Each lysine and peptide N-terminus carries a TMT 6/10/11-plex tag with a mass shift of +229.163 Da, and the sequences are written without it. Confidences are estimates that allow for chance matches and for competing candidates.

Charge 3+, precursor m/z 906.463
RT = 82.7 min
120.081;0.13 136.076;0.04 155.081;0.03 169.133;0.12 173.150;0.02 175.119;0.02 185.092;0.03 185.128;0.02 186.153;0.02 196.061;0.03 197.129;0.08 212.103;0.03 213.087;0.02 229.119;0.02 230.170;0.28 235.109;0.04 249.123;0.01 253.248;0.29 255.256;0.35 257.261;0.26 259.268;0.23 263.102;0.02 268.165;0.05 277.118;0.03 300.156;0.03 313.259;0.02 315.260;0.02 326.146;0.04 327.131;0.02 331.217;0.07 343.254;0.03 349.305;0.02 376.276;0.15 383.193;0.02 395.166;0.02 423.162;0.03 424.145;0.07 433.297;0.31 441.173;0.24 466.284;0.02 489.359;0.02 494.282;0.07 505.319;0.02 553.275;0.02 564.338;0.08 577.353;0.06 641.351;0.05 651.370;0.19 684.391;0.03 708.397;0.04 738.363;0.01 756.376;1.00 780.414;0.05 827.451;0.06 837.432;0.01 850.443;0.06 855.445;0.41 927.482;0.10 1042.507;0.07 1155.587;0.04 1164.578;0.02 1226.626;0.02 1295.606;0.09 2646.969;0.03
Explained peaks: 376.276 is y1 +K, 433.297 is y2 +G, 564.338 is y3 +M, 651.370 is y4 +S, 780.414 is y5 +E, 927.482 is y6 +F, 1042.507 is y7 +D, 1155.587 is y8 +L, 1226.626 is y9 +A, 331.217 is b1 +T, 494.282 is b2 +Y, 641.351 is b3 +F, 756.376 is b4 +D, 855.445 is b5 +V, 1295.606 is b10, 738.363 is b4-H2O, 837.432 is b5-H2O, 466.284 is a2, 827.451 is a5, 155.081 is internal-PG, 169.133 is internal-VP-CO, 185.092 is internal-DP-CO, 185.128 is internal-AL, 197.129 is internal-VP, 212.103 is internal-PGG, 213.087 is internal-DP, 229.119 is internal-LD, 235.109 is internal-FD-CO, 249.123 is internal-FE-CO, 263.102 is internal-FD, 268.165 is internal-PVA, 277.118 is internal-FE, 300.156 is internal-ALD, 326.146 is internal-PGGN, 327.131 is internal-NDP, 383.193 is internal-DPVA, 441.173 is internal-PGGND, 120.081 is F immonium, 136.076 is Y immonium, 230.170 is tag ion
Match: TYFDVPGGNDPVALDFESMGK
Conf.: 90%
Competing matches: nothing close
Modifications: only the fixed ones | Molecular formula: C117[13C]8H187N25[15N]2O38S | Calculated monoisotopic mass: 2716.3460 Da | Intensity explained: 71% | Bonds covered: 15 of 20 | Stretches of unproven order: P6-D10, P11-V12

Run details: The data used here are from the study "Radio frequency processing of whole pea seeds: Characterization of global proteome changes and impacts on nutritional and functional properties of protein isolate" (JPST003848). Sample from Lathyrus oleraceus subsp. oleraceus. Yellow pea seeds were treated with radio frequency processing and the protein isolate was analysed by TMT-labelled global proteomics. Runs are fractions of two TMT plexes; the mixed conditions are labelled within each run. Sample details: material: seed protein isolate. The enzyme used for digestion was trypsin. Measured on Q Exactive.